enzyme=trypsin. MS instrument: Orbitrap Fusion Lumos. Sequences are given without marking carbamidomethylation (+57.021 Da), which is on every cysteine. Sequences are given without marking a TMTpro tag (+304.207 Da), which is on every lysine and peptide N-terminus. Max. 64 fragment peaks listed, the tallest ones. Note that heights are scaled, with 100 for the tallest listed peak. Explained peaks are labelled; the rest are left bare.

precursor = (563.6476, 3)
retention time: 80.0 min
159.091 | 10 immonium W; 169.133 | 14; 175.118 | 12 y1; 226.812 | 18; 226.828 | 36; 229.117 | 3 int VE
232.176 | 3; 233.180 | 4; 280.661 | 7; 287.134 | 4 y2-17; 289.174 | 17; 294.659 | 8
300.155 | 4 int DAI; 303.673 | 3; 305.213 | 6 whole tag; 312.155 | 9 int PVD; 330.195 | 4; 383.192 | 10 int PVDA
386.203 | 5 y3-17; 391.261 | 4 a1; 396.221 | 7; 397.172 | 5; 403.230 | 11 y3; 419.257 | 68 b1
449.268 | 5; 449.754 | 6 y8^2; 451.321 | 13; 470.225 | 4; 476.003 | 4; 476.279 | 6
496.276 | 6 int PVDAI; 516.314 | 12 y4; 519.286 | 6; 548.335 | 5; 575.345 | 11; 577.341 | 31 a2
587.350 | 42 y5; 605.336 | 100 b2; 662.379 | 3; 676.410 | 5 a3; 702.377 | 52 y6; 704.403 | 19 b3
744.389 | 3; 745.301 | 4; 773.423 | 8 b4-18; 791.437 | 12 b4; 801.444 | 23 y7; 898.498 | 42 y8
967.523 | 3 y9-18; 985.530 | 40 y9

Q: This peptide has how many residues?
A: Peptide length = 12 residues.

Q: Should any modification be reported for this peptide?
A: None to report.

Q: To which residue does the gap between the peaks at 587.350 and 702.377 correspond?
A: The spacing comes out at 115.027. That corresponds to aspartate (D), residue mass 115.027.

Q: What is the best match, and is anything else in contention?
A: NWVSPVDAIVER 99%

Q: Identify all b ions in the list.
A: b1, b2, b3 and b4.

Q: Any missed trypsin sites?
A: None.

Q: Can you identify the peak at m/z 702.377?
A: The peak at m/z 702.377 belongs to y6, i.e. the last 6 residues (DAIVER), charge 1+.

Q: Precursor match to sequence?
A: Since the calculated m/z is 563.6479, the error works out to -0.5 ppm.